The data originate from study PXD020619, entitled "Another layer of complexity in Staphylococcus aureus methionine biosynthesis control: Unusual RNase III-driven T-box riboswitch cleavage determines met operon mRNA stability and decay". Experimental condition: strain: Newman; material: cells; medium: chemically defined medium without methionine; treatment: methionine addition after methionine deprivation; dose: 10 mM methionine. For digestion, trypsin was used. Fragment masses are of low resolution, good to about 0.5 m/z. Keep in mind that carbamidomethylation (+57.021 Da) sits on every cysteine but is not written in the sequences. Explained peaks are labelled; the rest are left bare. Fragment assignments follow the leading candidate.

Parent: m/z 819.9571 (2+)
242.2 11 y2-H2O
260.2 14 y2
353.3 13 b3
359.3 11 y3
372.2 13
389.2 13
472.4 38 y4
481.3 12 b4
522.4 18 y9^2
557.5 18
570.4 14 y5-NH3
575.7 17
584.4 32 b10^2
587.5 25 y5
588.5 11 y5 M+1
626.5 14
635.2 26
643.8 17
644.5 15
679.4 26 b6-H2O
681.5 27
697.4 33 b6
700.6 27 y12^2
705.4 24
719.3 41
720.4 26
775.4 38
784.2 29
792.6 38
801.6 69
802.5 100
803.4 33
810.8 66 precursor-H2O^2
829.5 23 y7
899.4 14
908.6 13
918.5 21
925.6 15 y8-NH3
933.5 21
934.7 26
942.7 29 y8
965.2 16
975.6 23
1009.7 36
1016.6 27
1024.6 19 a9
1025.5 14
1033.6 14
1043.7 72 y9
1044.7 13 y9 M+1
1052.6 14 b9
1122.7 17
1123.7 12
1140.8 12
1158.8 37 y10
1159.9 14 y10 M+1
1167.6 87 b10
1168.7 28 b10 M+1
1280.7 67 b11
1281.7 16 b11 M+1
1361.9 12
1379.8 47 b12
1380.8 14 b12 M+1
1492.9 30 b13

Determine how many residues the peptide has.
It has 14 residues.

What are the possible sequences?
(pyro)-QQIQDTLNKDIVIK
Confidence: 99%

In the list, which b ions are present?
b3, b4, b6, b9, b10, b11, b12 and b13.

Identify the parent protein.
Homoserine dehydrogenase (metL, A0A0H3K8E1), residues 27 to 40.

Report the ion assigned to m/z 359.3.
mz=359.3; ion=y3; description=the last 3 residues (VIK), charge 1+